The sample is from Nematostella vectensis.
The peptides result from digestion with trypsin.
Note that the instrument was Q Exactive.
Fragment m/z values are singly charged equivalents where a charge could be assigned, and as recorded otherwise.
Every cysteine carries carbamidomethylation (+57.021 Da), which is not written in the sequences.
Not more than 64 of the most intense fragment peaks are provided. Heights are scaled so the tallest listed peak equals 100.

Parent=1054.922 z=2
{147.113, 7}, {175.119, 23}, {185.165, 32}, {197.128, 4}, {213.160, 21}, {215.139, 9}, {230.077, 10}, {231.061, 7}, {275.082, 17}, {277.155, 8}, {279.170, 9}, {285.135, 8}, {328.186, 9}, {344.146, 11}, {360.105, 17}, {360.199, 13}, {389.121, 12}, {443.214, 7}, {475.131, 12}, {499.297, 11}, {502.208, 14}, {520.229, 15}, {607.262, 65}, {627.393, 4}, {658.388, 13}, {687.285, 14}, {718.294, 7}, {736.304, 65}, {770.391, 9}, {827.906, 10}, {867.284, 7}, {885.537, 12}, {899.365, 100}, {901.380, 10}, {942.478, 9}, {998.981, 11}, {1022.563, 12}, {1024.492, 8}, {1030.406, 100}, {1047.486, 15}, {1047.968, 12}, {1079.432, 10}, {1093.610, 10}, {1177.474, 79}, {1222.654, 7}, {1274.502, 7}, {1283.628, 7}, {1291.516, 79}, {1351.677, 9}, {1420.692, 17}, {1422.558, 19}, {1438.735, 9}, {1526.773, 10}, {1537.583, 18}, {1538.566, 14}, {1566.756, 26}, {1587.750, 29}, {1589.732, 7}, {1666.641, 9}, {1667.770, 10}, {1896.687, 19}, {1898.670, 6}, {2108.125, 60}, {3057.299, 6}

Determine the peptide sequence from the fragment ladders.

The precursor at m/z 1054.922 with charge 2+ has a neutral mass of 2107.829 Da.

The y-ion series, read from the C-terminus, with a start of 19.018 (water plus a proton):
y1 175.119: +156.101 = R
y3 360.199: +185.080 = a mass that would fit A + N, or G + Q
y4 520.229: +160.030 = C(+57.02)
y5 607.262: +87.033 = S
y6 736.304: +129.042 = E
y7 899.365: +163.061 = Y
y8 1030.406: +131.041 = M
y9 1177.474: +147.068 = F
y10 1291.516: +114.042 = N
y11 1422.558: +131.042 = M
y12 1537.583: +115.025 = D
y13 1666.641: +129.058 = E
y15 1896.687: +230.046 = tentatively D + D
Interval from the last y ion to the full peptide (MH+): 212.15 = a mass that would fit L/I + V

b series, read from the N-terminus, starting from a proton (1.007):
b2 213.160: +212.153 = a mass that would fit L/I + V
b3 328.186: +115.026 = D
b4 443.214: +115.028 = D
b6 687.285: +244.071 = a mass that would fit D + E, or M(+15.99) + P
b 1079.432: +392.147 = residues left unassigned

From these steps alone: (212.153 Da)DDEDMNFMYESC(185.080 Da)R.

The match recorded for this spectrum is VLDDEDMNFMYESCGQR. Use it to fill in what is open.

212.153: VL, 212.152 by calculation
185.080: GQ, 185.080 by calculation
The peptide's calculated mass is 2107.829 Da.

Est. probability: 99%
Matched peaks: 175.119 y1, 185.165 a2, 213.160 b2, 231.061 internal DD, 328.186 b3, 344.146 internal LDD, 360.105 internal DDE, 360.199 y3, 443.214 b4, 475.131 internal DDED, 520.229 y4, 607.262 y5, 687.285 b6, 718.294 y6-H2O, 736.304 y6, 899.365 y7, 1030.406 y8, 1079.432 b9, 1177.474 y9, 1274.502 y10-NH3, 1291.516 y10, 1422.558 y11, 1537.583 y12, 1666.641 y13, 1896.687 y15